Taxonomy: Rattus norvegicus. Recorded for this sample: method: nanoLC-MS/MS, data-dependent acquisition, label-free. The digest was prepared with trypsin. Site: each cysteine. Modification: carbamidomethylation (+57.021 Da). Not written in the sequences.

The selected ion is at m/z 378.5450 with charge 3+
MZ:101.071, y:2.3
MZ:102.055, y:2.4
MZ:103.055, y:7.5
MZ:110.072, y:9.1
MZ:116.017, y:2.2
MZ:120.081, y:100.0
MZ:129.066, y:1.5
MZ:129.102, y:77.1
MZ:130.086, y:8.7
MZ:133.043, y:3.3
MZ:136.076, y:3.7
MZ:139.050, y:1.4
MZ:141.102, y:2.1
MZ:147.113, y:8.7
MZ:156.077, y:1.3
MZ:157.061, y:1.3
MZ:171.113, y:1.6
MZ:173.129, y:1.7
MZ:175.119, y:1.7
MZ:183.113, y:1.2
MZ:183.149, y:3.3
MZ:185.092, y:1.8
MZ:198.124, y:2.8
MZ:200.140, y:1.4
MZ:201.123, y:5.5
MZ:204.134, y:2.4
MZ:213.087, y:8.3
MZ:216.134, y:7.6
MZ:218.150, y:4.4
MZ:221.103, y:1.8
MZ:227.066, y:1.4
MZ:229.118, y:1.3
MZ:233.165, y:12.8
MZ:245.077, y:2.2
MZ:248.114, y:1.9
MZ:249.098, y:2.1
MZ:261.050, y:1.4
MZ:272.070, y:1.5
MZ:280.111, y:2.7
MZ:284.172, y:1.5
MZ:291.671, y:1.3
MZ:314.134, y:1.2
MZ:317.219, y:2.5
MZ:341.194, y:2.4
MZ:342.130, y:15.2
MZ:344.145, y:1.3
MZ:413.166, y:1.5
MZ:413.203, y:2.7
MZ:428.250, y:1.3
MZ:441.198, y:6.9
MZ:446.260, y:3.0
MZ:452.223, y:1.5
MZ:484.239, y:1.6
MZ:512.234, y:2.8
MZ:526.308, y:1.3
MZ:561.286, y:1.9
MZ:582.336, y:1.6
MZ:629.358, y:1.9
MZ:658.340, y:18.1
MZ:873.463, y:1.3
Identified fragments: [(102.055, "immonium E"), (120.081, "immonium F"), (129.102, "y1-H2O"), (130.086, "y1-NH3"), (147.113, "y1"), (171.113, "int VA"), (185.092, "int PN(deam)-CO"), (198.124, "int SK-H2O"), (200.140, "y2-H2O"), (201.123, "y2-NH3"), (213.087, "int PN(deam)"), (216.134, "int SK"), (218.150, "y2"), (227.066, "int N(deam)E-H2O"), (229.118, "int EV"), (233.165, "a2"), (245.077, "int N(deam)E"), (317.219, "y3"), (342.130, "int PN(deam)E"), (344.145, "int N(deam)EV"), (428.250, "y4-H2O"), (441.198, "int PN(deam)EV"), (446.260, "y4"), (512.234, "int PN(deam)EVA"), (561.286, "y5"), (658.340, "y6"), (873.463, "y8")]
Hits:
#1 FISKPN(deam)EVAK - secure
PTMs: deamidation on N6; Formula: C52H84N12O16; Mass error: +0.3 ppm; Explained intensity: 80%; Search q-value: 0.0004; Neutral mass: 1132.613 Da; Residues whose order the peaks leave open: F1-I2, S3-K4